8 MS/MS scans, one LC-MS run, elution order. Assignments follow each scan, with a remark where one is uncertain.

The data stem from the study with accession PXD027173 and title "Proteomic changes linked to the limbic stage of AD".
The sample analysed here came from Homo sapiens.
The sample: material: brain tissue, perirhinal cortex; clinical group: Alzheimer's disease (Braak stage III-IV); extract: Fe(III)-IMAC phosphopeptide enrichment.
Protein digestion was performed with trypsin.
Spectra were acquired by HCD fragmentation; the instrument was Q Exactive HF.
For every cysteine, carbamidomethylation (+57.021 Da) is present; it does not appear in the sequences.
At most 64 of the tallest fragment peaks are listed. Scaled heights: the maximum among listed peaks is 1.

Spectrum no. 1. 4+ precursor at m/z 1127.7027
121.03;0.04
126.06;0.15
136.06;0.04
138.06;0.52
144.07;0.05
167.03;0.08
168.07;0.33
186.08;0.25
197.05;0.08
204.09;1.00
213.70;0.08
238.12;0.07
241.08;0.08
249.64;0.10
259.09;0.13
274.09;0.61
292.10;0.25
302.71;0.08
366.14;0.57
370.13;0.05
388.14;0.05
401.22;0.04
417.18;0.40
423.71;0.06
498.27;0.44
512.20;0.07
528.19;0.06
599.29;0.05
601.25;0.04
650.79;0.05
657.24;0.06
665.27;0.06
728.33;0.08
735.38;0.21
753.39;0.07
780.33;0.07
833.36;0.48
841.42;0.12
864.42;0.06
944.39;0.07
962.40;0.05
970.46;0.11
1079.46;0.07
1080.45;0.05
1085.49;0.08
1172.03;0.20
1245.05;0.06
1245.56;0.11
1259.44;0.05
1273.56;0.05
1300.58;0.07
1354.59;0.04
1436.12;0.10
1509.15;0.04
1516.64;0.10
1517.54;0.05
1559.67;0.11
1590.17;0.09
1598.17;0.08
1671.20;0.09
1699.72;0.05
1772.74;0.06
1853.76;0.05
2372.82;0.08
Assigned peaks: 249.64 -> y4^2 | 370.13 -> EEE-H2O internal | 388.14 -> EEE internal | 401.22 -> y3 | 417.18 -> y7^2 | 498.27 -> y4 | 599.29 -> b5 | 601.25 -> PASEDT internal | 650.79 -> b11^2 | 665.27 -> y5 | 728.33 -> b6 | 735.38 -> y7-H3PO4 | 833.36 -> y7 | 841.42 -> b7 | 864.42 -> y8-H3PO4 | 944.39 -> y8-H2O | 962.40 -> y8 | 970.46 -> b8 | 1085.49 -> b9 | 1300.58 -> b11
Assignment: RQQDAEIEDNTNGSPASEDTPEEEEEEEEEEEPAS(ph)PPER
Assignment confidence: strong

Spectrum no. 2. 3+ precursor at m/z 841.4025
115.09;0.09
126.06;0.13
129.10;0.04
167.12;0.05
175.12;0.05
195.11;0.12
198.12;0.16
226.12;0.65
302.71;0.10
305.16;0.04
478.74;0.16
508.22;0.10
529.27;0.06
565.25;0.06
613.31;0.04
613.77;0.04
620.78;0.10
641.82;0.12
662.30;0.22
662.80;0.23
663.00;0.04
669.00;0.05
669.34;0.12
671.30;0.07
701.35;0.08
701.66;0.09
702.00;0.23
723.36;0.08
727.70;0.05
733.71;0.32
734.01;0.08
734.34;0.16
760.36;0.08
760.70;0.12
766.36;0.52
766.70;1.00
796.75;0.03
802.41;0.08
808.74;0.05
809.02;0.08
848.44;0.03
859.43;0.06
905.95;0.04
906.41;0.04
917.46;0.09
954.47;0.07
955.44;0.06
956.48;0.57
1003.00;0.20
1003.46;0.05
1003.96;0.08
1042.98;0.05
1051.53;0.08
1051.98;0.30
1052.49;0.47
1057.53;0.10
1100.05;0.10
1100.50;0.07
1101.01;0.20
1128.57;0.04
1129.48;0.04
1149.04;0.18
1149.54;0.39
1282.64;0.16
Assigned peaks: 167.12 -> PP-CO internal | 175.12 -> y1 | 195.11 -> PP internal | 198.12 -> a2 | 226.12 -> b2 | 305.16 -> b3-H2O | 478.74 -> y10^2 | 529.27 -> y11^2 | 620.78 -> b12^2 | 641.82 -> y14^2 | 734.01 -> y23^3 | 734.34 -> y23^3+i | 766.36 -> y24^3 | 766.70 -> y24^3+i | 802.41 -> y8 | 808.74 -> precursor-H3PO4^3 | 859.43 -> y9 | 905.95 -> y20-H3PO4^2 | 906.41 -> y19^2 | 954.47 -> y21-H3PO4^2 | 956.48 -> y10 | 1003.00 -> y22-H3PO4^2 | 1003.46 -> y21^2 | 1003.96 -> y21^2+i | 1042.98 -> y22-H2O^2 | 1051.53 -> y23-H3PO4^2 | 1051.98 -> y22^2 | 1052.49 -> y22^2+i | 1057.53 -> y11 | 1100.05 -> y24-H3PO4^2 | 1101.01 -> b24-H2O^2 | 1128.57 -> y12 | 1149.04 -> y24^2 | 1149.54 -> y24^2+i | 1282.64 -> y14
Assignment: PQPPPPPPGAHS(ph)PGATPGPGTATAER
Assignment confidence: strong

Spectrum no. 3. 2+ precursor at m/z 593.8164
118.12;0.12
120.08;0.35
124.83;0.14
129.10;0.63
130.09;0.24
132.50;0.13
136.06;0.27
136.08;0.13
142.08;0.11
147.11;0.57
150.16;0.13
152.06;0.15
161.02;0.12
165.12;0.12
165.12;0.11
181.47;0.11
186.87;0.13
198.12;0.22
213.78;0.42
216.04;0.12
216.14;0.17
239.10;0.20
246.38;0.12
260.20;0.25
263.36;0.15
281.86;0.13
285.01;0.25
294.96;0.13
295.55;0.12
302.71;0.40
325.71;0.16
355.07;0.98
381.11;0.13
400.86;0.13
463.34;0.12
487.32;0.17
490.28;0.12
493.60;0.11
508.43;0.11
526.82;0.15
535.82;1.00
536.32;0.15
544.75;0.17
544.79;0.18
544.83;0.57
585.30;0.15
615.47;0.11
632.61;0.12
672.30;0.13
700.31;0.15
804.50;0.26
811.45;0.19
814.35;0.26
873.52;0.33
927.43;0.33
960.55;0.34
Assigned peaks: 120.08 -> immonium F | 129.10 -> y1-H2O | 130.09 -> y1-NH3 | 147.11 -> y1 | 198.12 -> b2-H2O | 216.14 -> b2 | 260.20 -> y2 | 487.32 -> y4 | 544.83 -> precursor-H3PO4^2 | 585.30 -> precursor-NH3^2 | 700.31 -> b6 | 804.50 -> y7 | 814.35 -> b7 | 873.52 -> y8-H3PO4 | 927.43 -> b8 | 960.55 -> y9-H3PO4
Assignment: KSS(ph)GFLNLIK
Assignment confidence: strong

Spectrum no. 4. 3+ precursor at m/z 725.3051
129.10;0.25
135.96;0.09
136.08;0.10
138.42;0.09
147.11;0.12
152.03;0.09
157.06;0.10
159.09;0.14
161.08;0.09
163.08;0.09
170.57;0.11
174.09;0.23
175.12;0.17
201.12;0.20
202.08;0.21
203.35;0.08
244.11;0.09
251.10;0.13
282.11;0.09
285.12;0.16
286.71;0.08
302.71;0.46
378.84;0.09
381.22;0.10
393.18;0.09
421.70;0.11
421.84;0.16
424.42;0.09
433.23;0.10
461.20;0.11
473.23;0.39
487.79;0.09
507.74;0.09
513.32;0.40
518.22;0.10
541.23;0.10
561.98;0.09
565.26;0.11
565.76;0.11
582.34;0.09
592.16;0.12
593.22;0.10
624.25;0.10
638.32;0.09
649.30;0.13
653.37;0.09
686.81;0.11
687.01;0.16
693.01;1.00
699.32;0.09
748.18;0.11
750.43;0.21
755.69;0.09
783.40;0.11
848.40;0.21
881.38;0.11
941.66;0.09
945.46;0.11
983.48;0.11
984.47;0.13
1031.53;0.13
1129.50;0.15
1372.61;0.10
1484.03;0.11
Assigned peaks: 159.09 -> immonium W | 174.09 -> a2 | 175.12 -> y1 | 202.08 -> b2 | 285.12 -> b3-H2O | 473.23 -> y8^2 | 507.74 -> y9-H3PO4^2 | 513.32 -> y4 | 518.22 -> b6 | 565.26 -> y10-H3PO4^2 | 565.76 -> y10-H3PO4^2+i | 582.34 -> y5-H3PO4 | 653.37 -> y6-H3PO4 | 686.81 -> y12-H3PO4^2 | 750.43 -> y7-H3PO4 | 848.40 -> y7 | 945.46 -> y8 | 1129.50 -> y10-H3PO4 | 1372.61 -> y12-H3PO4
Assignment: NSTGGTSVGWDS(ph)PPAS(ph)PLQR
Assignment confidence: very strong

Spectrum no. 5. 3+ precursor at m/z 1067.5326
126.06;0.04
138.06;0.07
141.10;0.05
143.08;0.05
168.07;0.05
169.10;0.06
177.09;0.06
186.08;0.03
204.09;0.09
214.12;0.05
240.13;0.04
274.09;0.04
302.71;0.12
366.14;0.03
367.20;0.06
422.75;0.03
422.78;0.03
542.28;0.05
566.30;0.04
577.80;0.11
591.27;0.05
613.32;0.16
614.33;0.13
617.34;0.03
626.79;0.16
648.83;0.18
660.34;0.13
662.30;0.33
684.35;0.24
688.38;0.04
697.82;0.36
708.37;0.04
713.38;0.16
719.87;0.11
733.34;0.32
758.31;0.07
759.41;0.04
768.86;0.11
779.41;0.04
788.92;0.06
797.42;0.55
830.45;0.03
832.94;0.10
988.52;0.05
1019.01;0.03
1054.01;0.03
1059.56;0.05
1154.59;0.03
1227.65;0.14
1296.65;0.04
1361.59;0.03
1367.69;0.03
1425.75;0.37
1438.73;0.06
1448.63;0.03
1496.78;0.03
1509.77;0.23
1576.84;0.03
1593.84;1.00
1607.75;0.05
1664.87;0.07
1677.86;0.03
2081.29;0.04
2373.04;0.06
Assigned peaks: 141.10 -> PA-CO internal | 143.08 -> AA internal | 169.10 -> PA internal | 214.12 -> AAA internal | 240.13 -> PAA internal | 367.20 -> PAPT internal | 614.33 -> y15^2 | 617.34 -> y7 | 660.34 -> b7-H3PO4 | 688.38 -> y8 | 713.38 -> y17^2 | 758.31 -> b7 | 759.41 -> y9 | 797.42 -> y19^2 | 830.45 -> y10 | 832.94 -> y20^2 | 988.52 -> y12 | 1059.56 -> y13 | 1154.59 -> b13-H3PO4 | 1227.65 -> y15 | 1296.65 -> b15-H3PO4 | 1367.69 -> b16-H3PO4 | 1425.75 -> y17 | 1438.73 -> b17-H3PO4 | 1496.78 -> y18 | 1509.77 -> b18-H3PO4 | 1593.84 -> y19 | 1607.75 -> b18 | 1664.87 -> y20 | 1677.86 -> b20-H3PO4
Assignment: S(ph)PPGPLEPSPAAAAAAAAPAPTPAASAAAAAATAGAR
Assignment confidence: strong

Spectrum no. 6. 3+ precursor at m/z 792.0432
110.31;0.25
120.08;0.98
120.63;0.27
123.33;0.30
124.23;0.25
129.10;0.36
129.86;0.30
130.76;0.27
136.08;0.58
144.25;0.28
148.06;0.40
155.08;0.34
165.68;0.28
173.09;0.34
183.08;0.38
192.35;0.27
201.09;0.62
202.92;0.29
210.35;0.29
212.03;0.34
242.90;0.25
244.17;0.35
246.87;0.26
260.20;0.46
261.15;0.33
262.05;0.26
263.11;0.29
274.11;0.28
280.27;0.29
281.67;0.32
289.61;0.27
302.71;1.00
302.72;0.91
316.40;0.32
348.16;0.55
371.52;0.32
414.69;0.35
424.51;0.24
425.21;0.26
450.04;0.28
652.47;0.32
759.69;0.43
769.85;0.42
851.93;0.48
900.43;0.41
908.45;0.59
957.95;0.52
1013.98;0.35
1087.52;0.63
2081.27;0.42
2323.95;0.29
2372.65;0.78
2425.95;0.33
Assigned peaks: 120.08 -> immonium F | 129.10 -> y1-H2O | 173.09 -> a2 | 183.08 -> b2-H2O | 201.09 -> b2 | 260.20 -> y2 | 348.16 -> b3 | 900.43 -> y16^2 | 908.45 -> y17-H3PO4^2 | 1013.98 -> y18^2 | 1087.52 -> y19^2
Assignment: EAFLNTEDKGDSLDS(ph)VEALIK
Assignment confidence: moderate
Other possibilities: EAFLNTEDKGDS(ph)LDSVEALIK - very weak
These differ only in where the modification sits.

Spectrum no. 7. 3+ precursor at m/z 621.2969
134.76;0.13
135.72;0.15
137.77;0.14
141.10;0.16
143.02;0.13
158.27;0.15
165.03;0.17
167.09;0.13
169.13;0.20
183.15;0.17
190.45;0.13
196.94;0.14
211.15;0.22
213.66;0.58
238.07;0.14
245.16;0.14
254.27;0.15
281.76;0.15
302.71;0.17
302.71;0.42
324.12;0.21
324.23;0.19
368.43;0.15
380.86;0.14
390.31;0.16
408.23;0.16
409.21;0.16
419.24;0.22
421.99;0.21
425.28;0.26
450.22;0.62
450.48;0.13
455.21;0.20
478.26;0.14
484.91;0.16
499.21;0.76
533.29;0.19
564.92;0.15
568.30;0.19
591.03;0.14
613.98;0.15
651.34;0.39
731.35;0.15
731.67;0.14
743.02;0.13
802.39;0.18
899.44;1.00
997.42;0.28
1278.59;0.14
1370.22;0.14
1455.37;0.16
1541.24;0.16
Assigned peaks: 324.12 -> b3-H2O | 324.23 -> PLL internal | 419.24 -> y3 | 425.28 -> PLLT internal | 450.22 -> y8-H3PO4^2 | 455.21 -> b4 | 499.21 -> y8^2 | 533.29 -> y4 | 568.30 -> b5 | 651.34 -> b6-H2O | 731.35 -> y6-H3PO4 | 802.39 -> y7-H3PO4 | 899.44 -> y8-H3PO4 | 997.42 -> y8
Assignment: EDPLLTPVPAS(ph)ENPFR
Assignment confidence: strong

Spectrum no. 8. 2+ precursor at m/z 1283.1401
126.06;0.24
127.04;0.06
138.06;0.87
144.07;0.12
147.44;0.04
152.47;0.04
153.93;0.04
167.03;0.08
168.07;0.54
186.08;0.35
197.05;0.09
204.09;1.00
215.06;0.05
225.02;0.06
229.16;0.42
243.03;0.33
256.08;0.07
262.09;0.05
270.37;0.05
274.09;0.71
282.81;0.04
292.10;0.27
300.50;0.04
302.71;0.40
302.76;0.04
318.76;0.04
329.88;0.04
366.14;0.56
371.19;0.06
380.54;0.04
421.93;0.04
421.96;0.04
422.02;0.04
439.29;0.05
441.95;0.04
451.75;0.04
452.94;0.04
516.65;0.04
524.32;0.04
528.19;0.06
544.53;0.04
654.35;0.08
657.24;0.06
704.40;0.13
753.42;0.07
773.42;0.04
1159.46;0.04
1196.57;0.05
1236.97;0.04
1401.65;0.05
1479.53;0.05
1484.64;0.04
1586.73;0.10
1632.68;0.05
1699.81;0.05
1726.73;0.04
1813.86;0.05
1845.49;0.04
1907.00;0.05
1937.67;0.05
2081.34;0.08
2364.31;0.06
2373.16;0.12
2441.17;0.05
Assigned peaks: 229.16 -> y2-NH3 | 371.19 -> b4 | 654.35 -> b7 | 704.40 -> y6 | 753.42 -> b8 | 773.42 -> y7-H3PO4 | 1196.57 -> y10
Assignment: LAADPSVVNLGQGFPDIS(ph)PPTYVK
Assignment confidence: strong